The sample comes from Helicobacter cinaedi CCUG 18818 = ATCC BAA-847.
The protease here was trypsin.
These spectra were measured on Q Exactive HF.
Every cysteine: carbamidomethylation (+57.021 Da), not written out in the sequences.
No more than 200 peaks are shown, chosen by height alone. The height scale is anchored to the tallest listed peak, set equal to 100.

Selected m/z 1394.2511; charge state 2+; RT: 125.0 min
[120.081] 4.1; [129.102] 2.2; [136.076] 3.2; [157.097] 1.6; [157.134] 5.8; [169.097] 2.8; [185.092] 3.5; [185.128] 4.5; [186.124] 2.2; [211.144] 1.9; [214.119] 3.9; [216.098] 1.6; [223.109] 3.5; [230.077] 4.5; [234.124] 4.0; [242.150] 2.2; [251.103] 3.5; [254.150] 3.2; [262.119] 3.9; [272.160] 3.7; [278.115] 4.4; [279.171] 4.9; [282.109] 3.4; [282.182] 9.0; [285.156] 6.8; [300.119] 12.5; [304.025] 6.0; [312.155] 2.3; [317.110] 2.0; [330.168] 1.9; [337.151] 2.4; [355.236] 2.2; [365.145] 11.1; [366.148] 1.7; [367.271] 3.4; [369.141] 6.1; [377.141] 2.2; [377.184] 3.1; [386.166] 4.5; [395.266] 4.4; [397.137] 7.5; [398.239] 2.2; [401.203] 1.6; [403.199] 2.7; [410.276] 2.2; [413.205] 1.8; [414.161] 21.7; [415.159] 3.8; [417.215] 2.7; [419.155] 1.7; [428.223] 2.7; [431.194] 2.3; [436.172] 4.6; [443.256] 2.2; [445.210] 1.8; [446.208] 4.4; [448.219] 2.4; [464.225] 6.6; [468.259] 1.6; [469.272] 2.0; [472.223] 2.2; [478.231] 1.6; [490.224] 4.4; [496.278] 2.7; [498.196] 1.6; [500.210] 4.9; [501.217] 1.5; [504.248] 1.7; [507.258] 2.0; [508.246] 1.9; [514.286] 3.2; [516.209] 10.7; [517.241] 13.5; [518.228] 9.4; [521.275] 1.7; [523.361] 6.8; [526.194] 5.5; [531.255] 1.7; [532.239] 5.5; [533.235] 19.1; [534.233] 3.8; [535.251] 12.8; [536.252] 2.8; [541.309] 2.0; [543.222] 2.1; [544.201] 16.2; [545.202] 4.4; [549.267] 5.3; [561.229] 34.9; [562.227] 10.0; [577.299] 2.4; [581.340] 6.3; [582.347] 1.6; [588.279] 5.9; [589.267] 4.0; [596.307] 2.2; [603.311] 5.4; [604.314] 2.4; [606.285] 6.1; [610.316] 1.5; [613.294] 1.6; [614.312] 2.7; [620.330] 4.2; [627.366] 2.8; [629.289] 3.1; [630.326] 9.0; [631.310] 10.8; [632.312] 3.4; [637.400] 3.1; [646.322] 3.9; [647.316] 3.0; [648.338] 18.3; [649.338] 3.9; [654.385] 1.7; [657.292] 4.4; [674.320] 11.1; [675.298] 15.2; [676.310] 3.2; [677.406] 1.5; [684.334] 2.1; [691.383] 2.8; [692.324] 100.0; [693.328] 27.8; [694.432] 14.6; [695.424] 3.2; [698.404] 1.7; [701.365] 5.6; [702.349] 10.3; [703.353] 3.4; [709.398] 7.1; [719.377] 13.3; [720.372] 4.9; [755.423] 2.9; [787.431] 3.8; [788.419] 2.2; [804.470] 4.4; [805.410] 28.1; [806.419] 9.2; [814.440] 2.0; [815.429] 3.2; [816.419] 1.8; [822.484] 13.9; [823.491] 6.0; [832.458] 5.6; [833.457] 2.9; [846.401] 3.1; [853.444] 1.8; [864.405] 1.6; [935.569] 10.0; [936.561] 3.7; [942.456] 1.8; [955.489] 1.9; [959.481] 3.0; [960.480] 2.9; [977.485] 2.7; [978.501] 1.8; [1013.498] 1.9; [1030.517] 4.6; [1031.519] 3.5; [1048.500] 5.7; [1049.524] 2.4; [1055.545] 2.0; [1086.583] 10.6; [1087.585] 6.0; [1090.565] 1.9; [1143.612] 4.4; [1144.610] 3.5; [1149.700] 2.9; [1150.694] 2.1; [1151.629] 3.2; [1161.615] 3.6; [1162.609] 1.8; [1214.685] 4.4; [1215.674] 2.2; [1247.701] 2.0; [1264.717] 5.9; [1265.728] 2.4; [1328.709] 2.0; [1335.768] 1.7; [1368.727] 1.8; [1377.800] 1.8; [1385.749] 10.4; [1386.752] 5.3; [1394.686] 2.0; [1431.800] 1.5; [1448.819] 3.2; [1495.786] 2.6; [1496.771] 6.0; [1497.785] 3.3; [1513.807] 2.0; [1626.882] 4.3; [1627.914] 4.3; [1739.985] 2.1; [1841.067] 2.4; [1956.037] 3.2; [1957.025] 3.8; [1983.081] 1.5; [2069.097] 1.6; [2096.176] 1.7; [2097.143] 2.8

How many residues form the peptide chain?
The peptide has 26 residues.

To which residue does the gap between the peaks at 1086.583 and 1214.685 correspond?
Observed difference: 128.102. Matching residue: lysine (K). Residue mass: 128.095.

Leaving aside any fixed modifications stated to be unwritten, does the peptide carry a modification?
No, nothing to report.

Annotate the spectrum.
[(279.171, "y2 +FL"), (508.246, "y4 +DN"), (692.324, "y6 +PS"), (805.410, "y7 +I"), (1086.583, "y10 +PAI"), (1214.685, "y11 +K"), (1328.709, "y12 +N"), (1385.749, "y13 +G"), (1513.807, "y14 +Q"), (1626.882, "y15 +L"), (1739.985, "y16 +L"), (1956.037, "y18 +DT"), (185.128, "b2 +AI"), (272.160, "b3 +S"), (549.267, "b5 +YN"), (648.338, "b6 +V"), (719.377, "b7 +A"), (832.458, "b8 +I"), (1161.615, "b11 +DTL"), (1983.081, "b19"), (2096.176, "b20 +I"), (490.224, "y4-H2O"), (674.320, "y6-H2O"), (675.298, "y6-NH3"), (1368.727, "y13-NH3"), (1495.786, "y14-H2O"), (1496.771, "y14-NH3"), (254.150, "b3-H2O"), (417.215, "b4-H2O"), (531.255, "b5-H2O"), (532.239, "b5-NH3"), (630.326, "b6-H2O"), (631.310, "b6-NH3"), (701.365, "b7-H2O"), (702.349, "b7-NH3"), (814.440, "b8-H2O"), (815.429, "b8-NH3"), (1030.517, "b10-H2O"), (1143.612, "b11-H2O"), (157.134, "a2"), (521.275, "a5"), (157.097, "int(PS-CO)"), (169.097, "int(PA)"), (185.092, "int(PS)"), (186.124, "int(NV-CO)"), (211.144, "int(IP)"), (214.119, "int(NV)"), (223.109, "int(SY-CO)"), (230.077, "int(DN)"), (234.124, "int(NF-CO)"), (242.150, "int(LQ)"), (251.103, "int(SY)"), (262.119, "int(NF)"), (278.115, "int(YN)"), (282.109, "int(PSD-H2O)"), (282.182, "int(PAI)"), (285.156, "int(NVA)"), (300.119, "int(PSD)"), (312.155, "int(IDT-H2O)"), (317.110, "int(SDN)"), (330.168, "int(IDT)"), (355.236, "int(LLQ)"), (365.145, "int(SYN)"), (377.184, "int(YNV)"), (395.266, "int(PAII)"), (398.239, "int(NVAI)"), (401.203, "int(AIDT)"), (410.276, "int(KPAI)"), (413.205, "int(IPSD)"), (414.161, "int(PSDN)"), (428.223, "int(QGNK)"), (448.219, "int(YNVA)"), (478.231, "int(ISYN)"), (561.229, "int(PSDNF)"), (120.081, "imm(F)"), (136.076, "imm(Y)"), (366.148, "int(SYN) 13C"), (632.312, "b6-NH3 13C"), (649.338, "b6 13C"), (693.328, "y6 13C"), (703.353, "b7-NH3 13C"), (806.419, "y7 13C"), (833.457, "b8 13C"), (1031.519, "b10-H2O 13C"), (1087.585, "y10 13C"), (1144.610, "b11-H2O 13C"), (1162.609, "b11 13C"), (1386.752, "y13 13C"), (1497.785, "y14-NH3 13C"), (1957.025, "y18 13C")]

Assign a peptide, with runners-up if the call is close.
AISYNVAIDTLLQGNKPAIIPSDNFL, 99%

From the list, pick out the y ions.
y2, y4, y6, y7, y10, y11, y12, y13, y14, y15, y16 and y18.

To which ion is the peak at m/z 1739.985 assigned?
m/z 1739.985: y16, the last 16 residues (LLQGNKPAIIPSDNFL), charge 1+.

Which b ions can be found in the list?
b2, b3, b5, b6, b7, b8, b11, b19 and b20.

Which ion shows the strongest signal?
m/z 692.324 = y6; the last 6 residues (PSDNFL), charge 1+.